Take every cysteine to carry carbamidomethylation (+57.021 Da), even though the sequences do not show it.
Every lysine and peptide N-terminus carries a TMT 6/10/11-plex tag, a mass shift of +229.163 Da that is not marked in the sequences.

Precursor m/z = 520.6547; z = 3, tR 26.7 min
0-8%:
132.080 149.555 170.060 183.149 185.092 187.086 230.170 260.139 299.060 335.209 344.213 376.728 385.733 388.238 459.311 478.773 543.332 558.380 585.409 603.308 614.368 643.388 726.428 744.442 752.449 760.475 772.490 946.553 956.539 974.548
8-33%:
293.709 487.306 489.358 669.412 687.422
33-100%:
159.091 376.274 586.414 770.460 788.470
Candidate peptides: {"GTVVTTWPLK": 0.99}
Elemental formula: C68[13C]8H124N14[15N]2O18
Calculated mass: 1558.9489 Da
Source protein: Alpha-mannosidase (CTHT_0067100, G0SGP6)
Organism: Chaetomium thermophilum
Order taken from the database: G1-T2, V4-T5
Marked peaks: 376.274 y1, 489.358 y2, 586.414 y3, 293.709 y3²⁺, 772.490 y4, 388.238 b2, 487.306 b3, 687.422 b5, 788.470 b6, 974.548 b7, 669.412 b5-H2O, 770.460 b6-H2O, 956.539 b7-H2O, 459.311 a3, 760.475 a6, 946.553 a7, 159.091 W immonium, 230.170 cleaved tag

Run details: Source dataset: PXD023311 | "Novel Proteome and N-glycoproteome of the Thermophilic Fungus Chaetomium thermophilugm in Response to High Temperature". Sampled organism(s): Thermochaetoides thermophila. Recorded for this sample: strain: CGMCC 3.17990; material: mycelium; medium: CCM medium; time: 3 days growth; temperature: 30, 50 and 55 °C mixed in one TMT set; fraction: 10. The sample was digested using trypsin. Acquisition details: instrument Q Exactive Plus, fragmentation HCD.